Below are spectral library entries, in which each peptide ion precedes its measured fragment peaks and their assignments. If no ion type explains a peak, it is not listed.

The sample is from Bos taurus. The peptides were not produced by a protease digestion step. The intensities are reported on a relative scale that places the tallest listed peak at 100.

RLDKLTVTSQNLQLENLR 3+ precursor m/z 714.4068
402.244 2 y(3)
531.287 4 y(4)
644.371 9 y(5)
755.406 1 y(6)-NH3
772.428 14 y(6)
798.518 3 a(7)
808.503 1 b(7)-H2O
826.509 4 b(7)
885.513 8 y(7)
899.562 1 a(8)
927.559 2 b(8)
996.584 2 b(9)-H2O
999.555 10 y(8)
1014.590 1 b(9)
1109.604 1 y(9)-H2O
1110.592 1 y(9)-NH3
1124.639 2 b(10)-H2O
1127.611 2 y(9)
1142.658 4 b(10)
1197.625 1 y(10)-NH3
1214.640 5 y(10)
1256.696 10 b(11)
1315.690 5 y(11)
1341.773 2 a(12)
1369.775 7 b(12)
1480.811 2 b(13)-NH3
1497.832 3 b(13)
1610.918 1 b(14)
2141.195 100 precursor
Confidence in the match: near certain, 99%